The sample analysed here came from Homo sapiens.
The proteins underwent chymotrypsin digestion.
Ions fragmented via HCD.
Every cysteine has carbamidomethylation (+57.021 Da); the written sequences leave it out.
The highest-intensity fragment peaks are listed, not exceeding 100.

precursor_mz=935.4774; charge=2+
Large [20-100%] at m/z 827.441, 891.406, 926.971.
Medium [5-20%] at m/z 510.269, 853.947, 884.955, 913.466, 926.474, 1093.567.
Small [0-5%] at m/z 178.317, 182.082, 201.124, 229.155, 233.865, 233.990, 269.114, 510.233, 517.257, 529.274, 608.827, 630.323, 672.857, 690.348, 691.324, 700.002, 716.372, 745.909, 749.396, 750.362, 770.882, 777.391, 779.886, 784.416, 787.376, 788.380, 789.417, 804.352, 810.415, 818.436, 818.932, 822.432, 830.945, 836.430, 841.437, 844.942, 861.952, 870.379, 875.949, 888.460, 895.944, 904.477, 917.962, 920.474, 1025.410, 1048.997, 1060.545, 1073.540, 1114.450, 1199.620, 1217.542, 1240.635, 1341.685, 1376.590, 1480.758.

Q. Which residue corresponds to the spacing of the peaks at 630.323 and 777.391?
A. Gap: 147.068 | Match: phenylalanine (F) | Residue mass: 147.068

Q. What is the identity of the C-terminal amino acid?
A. Residue: tyrosine (Y).

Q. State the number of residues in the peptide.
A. 17 residues.

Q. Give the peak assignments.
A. y1 182.082, y7 810.415, y10 1093.567, y11 1240.635, y12 1341.685, y13 2+ 749.396, y15 2+ 827.441, y16 2+ 884.955, b5 529.274, b6 630.323, b7 777.391, b10 1060.545, b11 2+ 608.827, b12 2+ 672.857, b13 2+ 716.372, b16 2+ 844.942, y13-NH3 1480.758, y15-H2O 2+ 818.436, y15-NH3 2+ 818.932, y16-H2O 2+ 875.949, b11-NH3 1199.620, b15-NH3 2+ 779.886, b16-NH3 2+ 836.430, precursor-H2O 2+ 926.474, precursor-NH3 2+ 926.971

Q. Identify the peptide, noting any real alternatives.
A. TN[Deamidated]GVRTFPSVRQSSGLY
Match probability: 0.99

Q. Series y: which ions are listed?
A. y1, y7, y10, y11, y12, y13, y15 and y16.

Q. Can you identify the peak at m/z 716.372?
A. The ion observed at m/z 716.372 is b13 2+. It represents the first 13 residues (TNGVRTFPSVRQS), charge 2+.